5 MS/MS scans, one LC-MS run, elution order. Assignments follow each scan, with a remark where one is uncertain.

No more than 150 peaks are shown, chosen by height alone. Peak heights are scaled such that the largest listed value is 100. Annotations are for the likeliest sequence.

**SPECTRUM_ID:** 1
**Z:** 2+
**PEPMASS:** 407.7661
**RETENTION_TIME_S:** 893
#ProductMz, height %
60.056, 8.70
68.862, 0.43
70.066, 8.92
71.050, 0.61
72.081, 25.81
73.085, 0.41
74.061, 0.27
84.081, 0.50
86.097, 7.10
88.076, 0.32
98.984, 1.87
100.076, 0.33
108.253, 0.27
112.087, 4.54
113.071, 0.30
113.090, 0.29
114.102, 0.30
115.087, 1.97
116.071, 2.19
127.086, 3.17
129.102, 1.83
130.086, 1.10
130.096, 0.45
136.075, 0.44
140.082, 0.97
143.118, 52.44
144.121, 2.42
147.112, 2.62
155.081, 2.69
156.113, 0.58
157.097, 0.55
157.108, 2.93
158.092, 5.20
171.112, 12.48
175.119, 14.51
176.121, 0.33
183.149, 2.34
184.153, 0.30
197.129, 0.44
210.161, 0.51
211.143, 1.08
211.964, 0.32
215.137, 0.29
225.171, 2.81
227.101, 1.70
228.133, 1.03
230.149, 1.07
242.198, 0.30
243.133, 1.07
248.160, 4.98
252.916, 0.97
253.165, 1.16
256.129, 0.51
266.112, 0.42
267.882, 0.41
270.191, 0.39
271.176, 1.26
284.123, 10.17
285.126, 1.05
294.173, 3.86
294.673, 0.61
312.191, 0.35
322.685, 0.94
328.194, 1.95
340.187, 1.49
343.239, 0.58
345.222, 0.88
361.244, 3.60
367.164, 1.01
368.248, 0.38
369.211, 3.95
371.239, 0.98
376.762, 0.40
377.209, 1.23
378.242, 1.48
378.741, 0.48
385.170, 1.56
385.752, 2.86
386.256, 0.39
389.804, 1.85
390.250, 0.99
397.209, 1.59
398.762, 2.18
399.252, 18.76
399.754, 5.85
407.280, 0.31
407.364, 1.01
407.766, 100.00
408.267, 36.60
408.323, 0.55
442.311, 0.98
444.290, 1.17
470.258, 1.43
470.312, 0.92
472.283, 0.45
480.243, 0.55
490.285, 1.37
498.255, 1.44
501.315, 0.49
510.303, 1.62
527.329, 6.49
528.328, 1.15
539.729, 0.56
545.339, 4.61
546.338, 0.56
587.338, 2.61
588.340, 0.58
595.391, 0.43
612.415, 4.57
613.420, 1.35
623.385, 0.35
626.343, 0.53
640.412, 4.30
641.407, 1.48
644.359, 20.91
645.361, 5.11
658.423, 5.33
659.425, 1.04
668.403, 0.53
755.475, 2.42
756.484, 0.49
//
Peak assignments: 175.119 is y1; 345.222 is y3; 444.290 is y4; 545.339 is y5; 658.423 is y6; 270.191 is b2; 371.239 is b3; 470.312 is b4; 527.329 is b5; 640.412 is b6; 157.108 is y1-H2O; 158.092 is y1-NH3; 271.176 is y2-NH3; 328.194 is y3-NH3; 253.165 is b2-NH3; 510.303 is b5-NH3; 623.385 is b6-NH3; 242.198 is a2; 442.311 is a4; 612.415 is a6; 398.762 is precursor-H2O²⁺; 399.252 is precursor-NH3²⁺; 407.766 is precursor²⁺; 72.081 is imm(V); 74.061 is imm(T); 86.097 is imm(L/I); 112.087 is imm(R-NH3); 73.085 is imm(V) 13C; 113.090 is imm(R-NH3) 13C; 176.121 is y1 13C; 399.754 is precursor-NH3²⁺ 13C; 408.267 is precursor²⁺ 13C; 528.328 is b5 13C; 546.338 is y5 13C; 613.420 is a6 13C; 659.425 is y6 13C
Peptide matches:
  RLTVGLR, 95%
Modifications: none
Likely also present: AVGPEITK [z=2] - 147.112 is y1; 171.112 is b2; 228.133 is b3; 248.160 is y2; 361.244 is y3; 490.285 is y4; 587.338 is y5; 644.359 is y6

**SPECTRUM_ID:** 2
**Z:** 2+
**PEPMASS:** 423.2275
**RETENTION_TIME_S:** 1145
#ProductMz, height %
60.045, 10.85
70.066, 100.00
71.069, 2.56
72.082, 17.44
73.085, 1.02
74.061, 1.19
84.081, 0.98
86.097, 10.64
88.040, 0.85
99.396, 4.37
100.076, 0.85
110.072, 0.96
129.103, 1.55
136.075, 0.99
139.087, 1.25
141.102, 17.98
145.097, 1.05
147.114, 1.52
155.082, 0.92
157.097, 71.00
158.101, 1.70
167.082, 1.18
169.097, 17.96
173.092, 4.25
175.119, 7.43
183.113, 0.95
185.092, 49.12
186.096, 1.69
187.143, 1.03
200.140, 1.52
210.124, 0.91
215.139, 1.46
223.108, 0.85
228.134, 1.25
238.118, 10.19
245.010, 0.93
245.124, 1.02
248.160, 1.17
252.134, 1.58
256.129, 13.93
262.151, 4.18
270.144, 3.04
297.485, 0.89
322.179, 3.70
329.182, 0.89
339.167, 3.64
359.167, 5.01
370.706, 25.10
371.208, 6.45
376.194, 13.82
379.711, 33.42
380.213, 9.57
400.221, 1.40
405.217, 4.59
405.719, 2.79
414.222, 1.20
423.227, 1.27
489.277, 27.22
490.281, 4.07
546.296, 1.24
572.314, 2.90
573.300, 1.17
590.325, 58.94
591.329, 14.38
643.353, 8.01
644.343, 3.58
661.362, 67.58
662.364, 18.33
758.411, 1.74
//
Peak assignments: 147.114 is y1; 590.325 is y6; 661.362 is y7; 758.411 is y8; 379.711 is y8²⁺; 185.092 is b2; 256.129 is b3; 129.103 is y1-H2O; 223.108 is y5-NH3²⁺; 572.314 is y6-H2O; 573.300 is y6-NH3; 643.353 is y7-H2O; 322.179 is y7-H2O²⁺; 370.706 is y8-H2O²⁺; 167.082 is b2-H2O; 238.118 is b3-H2O; 60.045 is a1; 157.097 is a2; 228.134 is a3; 414.222 is precursor-H2O²⁺; 423.227 is precursor²⁺; 141.102 is int(PA-CO); 169.097 is int(PA); 200.140 is int(AK); 70.066 is imm(P); 84.081 is imm(K-NH3); 71.069 is imm(P) 13C; 158.101 is a2 13C; 186.096 is b2 13C; 371.208 is y8-H2O²⁺ 13C; 380.213 is y8²⁺ 13C; 591.329 is y6 13C; 662.364 is y7 13C
Peptide matches:
  SPAKGGSNK, 85%
Modifications: none; Protein's organism: Xenopus laevis

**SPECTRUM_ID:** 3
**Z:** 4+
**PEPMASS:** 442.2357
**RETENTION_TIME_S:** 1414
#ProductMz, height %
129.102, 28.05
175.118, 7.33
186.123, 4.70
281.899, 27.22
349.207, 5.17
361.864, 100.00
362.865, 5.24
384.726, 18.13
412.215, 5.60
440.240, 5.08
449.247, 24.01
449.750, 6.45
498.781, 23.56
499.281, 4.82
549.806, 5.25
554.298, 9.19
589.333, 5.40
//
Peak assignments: 175.118 is y1; 349.207 is y6²⁺; 384.726 is y7²⁺; 449.247 is y8²⁺; 498.781 is y9²⁺; 186.123 is b2; 440.240 is y8-H2O²⁺; 449.750 is y8²⁺ 13C; 499.281 is y9²⁺ 13C
Peptide matches:
  GKQEEPTVEAPARPTR, 90%
Modifications: none

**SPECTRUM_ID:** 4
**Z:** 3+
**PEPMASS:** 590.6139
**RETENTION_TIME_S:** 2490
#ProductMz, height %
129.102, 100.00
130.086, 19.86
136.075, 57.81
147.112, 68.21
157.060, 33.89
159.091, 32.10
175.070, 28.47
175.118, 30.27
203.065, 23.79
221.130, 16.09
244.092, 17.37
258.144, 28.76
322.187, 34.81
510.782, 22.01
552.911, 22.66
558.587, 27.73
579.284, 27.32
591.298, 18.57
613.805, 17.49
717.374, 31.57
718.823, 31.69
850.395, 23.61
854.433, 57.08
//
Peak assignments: -
Peptide matches: unassigned

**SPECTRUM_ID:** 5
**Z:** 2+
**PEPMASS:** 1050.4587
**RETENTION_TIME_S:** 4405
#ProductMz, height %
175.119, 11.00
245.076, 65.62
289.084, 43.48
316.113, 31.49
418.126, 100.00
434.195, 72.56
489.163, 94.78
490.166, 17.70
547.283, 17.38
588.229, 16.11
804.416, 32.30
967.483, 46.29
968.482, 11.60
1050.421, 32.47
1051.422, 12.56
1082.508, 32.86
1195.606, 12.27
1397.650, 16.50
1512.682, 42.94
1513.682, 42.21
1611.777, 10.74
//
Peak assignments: -
Peptide matches: unidentified

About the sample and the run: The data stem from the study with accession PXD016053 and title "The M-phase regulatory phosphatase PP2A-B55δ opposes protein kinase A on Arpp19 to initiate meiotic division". Sample origin: Xenopus laevis. The study asks which phosphatase dephosphorylates Arpp19 at serine 109 to release Xenopus oocytes from prophase arrest in response to progesterone, and identifies PP2A-B55δ. Proteomic analysis by LC-MS/MS was used in support of this work. The peptides come from proteins digested with trypsin. The spectra were recorded on Q Exactive Plus.